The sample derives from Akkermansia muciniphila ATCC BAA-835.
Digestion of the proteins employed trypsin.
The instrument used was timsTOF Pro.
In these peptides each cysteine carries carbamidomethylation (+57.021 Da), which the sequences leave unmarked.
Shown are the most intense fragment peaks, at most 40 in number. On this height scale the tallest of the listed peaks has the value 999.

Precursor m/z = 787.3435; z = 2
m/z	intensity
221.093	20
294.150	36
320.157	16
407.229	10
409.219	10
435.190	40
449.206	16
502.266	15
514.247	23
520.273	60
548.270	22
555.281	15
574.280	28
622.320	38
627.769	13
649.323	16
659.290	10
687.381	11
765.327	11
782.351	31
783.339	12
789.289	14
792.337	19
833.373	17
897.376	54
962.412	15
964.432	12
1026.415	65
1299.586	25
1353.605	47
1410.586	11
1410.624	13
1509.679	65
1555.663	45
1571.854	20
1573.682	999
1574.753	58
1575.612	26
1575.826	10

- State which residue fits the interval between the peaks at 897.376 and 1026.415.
  A difference of 129.039 is observed; it matches glutamate (E), residue mass 129.043.

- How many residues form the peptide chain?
  Its length is 13 residues.

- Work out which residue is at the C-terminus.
  Lysine, i.e. K.

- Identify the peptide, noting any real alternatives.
  YGVDLEDCTNIM[Oxidation]K
Match confidence: high, 99%

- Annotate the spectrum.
    1573.682 prec
  1026.415 y8
  520.273 a5
  897.376 y7
  1353.605 y11
  435.190 b4
  622.320 y5
  294.150 y2
  782.351 y6
  548.270 b5
  221.093 b2
  792.337 b7
  320.157 b3
  1410.624 y12
  627.769 y10++
  765.327 y6-NH3
  407.229 y3

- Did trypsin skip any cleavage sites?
  Missed cleavages: none.